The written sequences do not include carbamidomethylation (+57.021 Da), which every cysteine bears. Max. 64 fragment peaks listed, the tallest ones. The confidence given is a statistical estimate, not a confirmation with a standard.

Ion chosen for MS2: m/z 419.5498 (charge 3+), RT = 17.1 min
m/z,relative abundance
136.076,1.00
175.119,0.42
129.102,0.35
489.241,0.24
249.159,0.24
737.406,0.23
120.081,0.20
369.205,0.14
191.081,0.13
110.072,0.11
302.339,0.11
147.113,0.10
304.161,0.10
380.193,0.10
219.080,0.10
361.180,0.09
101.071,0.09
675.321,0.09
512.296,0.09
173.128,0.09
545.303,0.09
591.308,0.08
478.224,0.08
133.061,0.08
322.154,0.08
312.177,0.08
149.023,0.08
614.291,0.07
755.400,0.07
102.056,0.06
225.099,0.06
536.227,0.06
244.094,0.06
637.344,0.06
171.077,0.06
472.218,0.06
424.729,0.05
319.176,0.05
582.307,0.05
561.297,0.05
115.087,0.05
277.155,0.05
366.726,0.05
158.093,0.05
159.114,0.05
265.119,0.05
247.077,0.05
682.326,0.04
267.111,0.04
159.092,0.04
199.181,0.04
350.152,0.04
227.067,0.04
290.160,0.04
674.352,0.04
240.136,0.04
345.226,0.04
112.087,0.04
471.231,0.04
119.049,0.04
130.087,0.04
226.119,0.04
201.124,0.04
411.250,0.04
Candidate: YLDQPQTVHR
Posterior probability: 99%
Modifications: none
Elemental formula: C55H85N17O17
Monoisotopic mass: 1255.6309 Da
Mass error: -2.7 ppm
Backbone bonds with an ion: 6 of 9
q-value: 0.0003
Observed mass: 1255.628 Da
Order not shown by the fragments: Y1-L2, D3-Q4, P5-Q6
Annotated peaks: 175.119 (y1); 312.177 (y2); 411.250 (y3); 512.296 (y4); 737.406 (y6); 369.205 (y6^2); 277.155 (b2); 158.093 (y1-NH3); 424.729 (y7-NH3^2); 249.159 (a2); 101.071 (imm. Q); 110.072 (imm. H); 112.087 (imm. R-NH3); 136.076 (imm. Y)

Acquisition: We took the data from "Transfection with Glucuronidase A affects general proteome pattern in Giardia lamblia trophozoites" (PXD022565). The sample comes from Giardia duodenalis assemblage B. Recorded for this sample: strain: WBC6; material: trophozoites; genotype: wild type (untransfected); medium: modified TYI-S-33. The sample was digested using trypsin. Measured on Q Exactive HF (HCD).